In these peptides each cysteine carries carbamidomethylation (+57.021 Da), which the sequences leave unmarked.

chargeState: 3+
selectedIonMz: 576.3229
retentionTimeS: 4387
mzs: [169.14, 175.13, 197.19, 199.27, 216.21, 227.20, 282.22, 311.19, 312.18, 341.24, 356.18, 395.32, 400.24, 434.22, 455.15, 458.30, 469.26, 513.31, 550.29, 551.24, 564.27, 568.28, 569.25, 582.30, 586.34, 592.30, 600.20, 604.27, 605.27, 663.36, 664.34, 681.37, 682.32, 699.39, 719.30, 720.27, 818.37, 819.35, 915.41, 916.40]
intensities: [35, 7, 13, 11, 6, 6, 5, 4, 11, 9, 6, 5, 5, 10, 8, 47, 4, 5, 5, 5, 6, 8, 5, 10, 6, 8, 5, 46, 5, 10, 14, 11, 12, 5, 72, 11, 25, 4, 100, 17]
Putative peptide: ILNTASVIPVDGLCVR (confidence 0.99)
Monoisotopic mass: 1725.9447 Da
Precursor mass error: +1.2 ppm
Cleavages seen: 11 of 15
Fragment annotation: 175.13 -> y(1), 199.27 -> a(2), 227.20 -> b(2), 341.24 -> b(3), 434.22 -> y(3), 458.30 -> y(8)++, 513.31 -> b(5), 564.27 -> y(10)++, 586.34 -> y(5)-H2O, 600.20 -> b(6), 604.27 -> y(5), 605.27 -> y(5) isotope, 681.37 -> b(7)-H2O, 682.32 -> b(7)-NH3, 699.39 -> b(7), 719.30 -> y(6), 720.27 -> y(6) isotope, 818.37 -> y(7), 819.35 -> y(7) isotope, 915.41 -> y(8), 916.40 -> y(8) isotope

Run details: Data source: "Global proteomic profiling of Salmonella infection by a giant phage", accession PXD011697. Derived from Salmonella phage SPN3US. Sample details: material: cells; medium: M9CA medium with glucose. Enzymatic digestion was performed using trypsin. Mass spectrometer: Orbitrap Fusion Lumos. Fragment m/z values are accurate only to about 0.5.